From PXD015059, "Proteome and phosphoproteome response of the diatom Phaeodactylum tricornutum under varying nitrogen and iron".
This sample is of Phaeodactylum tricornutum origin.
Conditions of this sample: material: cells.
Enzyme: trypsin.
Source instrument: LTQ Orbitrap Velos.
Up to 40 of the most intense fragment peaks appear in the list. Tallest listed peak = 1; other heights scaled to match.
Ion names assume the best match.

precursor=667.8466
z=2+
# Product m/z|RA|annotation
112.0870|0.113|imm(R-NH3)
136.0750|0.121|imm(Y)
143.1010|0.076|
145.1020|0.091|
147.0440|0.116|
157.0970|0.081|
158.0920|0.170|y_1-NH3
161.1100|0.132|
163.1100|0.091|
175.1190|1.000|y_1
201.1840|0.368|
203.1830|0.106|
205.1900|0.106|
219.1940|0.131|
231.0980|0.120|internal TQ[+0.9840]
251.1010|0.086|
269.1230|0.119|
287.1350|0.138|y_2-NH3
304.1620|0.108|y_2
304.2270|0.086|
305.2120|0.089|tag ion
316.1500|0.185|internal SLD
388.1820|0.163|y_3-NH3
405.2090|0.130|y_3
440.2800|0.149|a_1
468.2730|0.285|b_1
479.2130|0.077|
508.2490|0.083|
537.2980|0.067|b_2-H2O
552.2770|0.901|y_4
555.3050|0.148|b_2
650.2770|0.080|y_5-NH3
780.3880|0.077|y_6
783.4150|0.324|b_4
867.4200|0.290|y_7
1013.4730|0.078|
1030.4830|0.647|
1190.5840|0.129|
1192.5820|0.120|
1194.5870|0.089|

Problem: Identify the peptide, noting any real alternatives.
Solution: [+304.2054]-YSLDFTQ[+0.9840]R
Match confidence: confident

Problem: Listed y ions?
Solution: y1, y2, y3, y4, y6 and y7.

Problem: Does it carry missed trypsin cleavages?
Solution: Zero missed sites.

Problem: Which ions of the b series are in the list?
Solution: b1, b2 and b4.

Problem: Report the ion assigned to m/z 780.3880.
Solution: mz=780.3880; ion=y_6; description=the last 6 residues (LDFTQR), charge 1+